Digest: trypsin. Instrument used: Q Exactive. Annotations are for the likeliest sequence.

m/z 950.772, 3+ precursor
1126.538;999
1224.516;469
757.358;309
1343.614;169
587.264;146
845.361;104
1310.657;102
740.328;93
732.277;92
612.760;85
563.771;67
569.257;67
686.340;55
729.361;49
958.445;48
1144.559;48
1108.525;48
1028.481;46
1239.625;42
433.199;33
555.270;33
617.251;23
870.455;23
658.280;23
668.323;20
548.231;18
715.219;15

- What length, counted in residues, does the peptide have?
  25 residues.

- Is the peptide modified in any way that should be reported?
  Reportable modification: yes; phosphorylation on S21.

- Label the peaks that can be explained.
  y3 +EER at 433.199 | y4 +D at 548.231 | y5 +S(+79.97) at 715.219 | y10 at 1224.516 | y10 2+ at 612.760 | b5 at 658.280 | b6 +V at 757.358 | b9 +PSS at 1028.481 | b12 +VTD at 1343.614 | y5-H3PO4 at 617.251 | y6-H3PO4 at 732.277 | y7-H3PO4 at 845.361 | y8-H3PO4 at 958.445 | y10-H3PO4 at 1126.538 | y10-H3PO4 2+ at 563.771 | y11-H3PO4 at 1239.625 | y12-H3PO4 at 1310.657 | b6-NH3 at 740.328 | a6 at 729.361 | PSSVTD internal at 587.264

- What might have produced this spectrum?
  WVEENVPSSVTDVALPALLDS(+79.97)DEER (confidence 99%)